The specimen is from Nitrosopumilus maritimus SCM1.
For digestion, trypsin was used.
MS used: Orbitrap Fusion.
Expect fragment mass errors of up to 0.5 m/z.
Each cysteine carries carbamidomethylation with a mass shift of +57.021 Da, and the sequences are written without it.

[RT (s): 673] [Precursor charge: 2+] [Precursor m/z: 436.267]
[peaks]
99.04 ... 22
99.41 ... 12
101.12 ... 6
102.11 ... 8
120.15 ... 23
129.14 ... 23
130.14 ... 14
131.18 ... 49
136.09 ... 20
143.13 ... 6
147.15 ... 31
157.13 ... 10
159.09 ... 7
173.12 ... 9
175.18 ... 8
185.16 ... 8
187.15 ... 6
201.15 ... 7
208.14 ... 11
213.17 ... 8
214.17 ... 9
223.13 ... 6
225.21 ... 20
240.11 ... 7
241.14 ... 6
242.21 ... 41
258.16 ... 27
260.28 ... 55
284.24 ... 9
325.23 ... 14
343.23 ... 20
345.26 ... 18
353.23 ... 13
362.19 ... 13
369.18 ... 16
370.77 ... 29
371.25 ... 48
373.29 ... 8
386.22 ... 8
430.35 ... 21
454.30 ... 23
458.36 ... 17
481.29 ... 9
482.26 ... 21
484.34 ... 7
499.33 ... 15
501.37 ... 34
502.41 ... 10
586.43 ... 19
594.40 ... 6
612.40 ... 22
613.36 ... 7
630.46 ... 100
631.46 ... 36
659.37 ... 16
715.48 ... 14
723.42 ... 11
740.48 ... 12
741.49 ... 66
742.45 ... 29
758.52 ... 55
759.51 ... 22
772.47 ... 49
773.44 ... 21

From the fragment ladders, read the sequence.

The neutral mass calculated from the precursor m/z 436.267 and charge 2+ is 870.519 Da.

The y ions, taken from the C-terminus, build up from water plus a proton (19.018):
y1 147.15: +128.13 = K/Q
y2 260.28: +113.13 = L/I
y3 373.29: +113.01 = L/I
y4 430.35: +57.06 = G
y5 501.37: +71.02 = A
y6 630.46: +129.09 = E
y7 758.52: +128.06 = K/Q
MH+ exceeds the last y ion by 113.01, corresponding to L/I

b fragments, read from the N-terminus, starting with one proton (1.007):
b2 242.21: +241.20 = perhaps K/Q + L/I (order unknown)
b3 371.25: +129.04 = E
b 499.33: +128.08 = perhaps K/Q, or A + G (order unknown)
b 612.40: +113.07 = L/I
Between the last b ion and the whole peptide (MH+ - H2O): 241.12 = perhaps K/Q + L/I (order unknown)

Match: IQEAGIIK, calculated mass 870.517 Da. Telling L from I or K from Q takes more than these masses.

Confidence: confident
Explained peaks: y(1)-H2O (129.14); y(1) (147.15); a(2) (214.17); b(2)-NH3 (225.21); b(2) (242.21); y(2) (260.28); a(3) (343.23); b(3)-H2O (353.23); b(3) (371.25); y(3) (373.29); y(4) (430.35); b(5)-H2O (481.29); b(5)-NH3 (482.26); y(5)-NH3 (484.34); b(5) (499.33); y(5) (501.37); y(5) 13C (502.41); b(6)-H2O (594.40); b(6) (612.40); y(6) (630.46); y(6) 13C (631.46); y(7)-H2O (740.48); y(7)-NH3 (741.49); y(7)-NH3 13C (742.45); y(7) (758.52); y(7) 13C (759.51)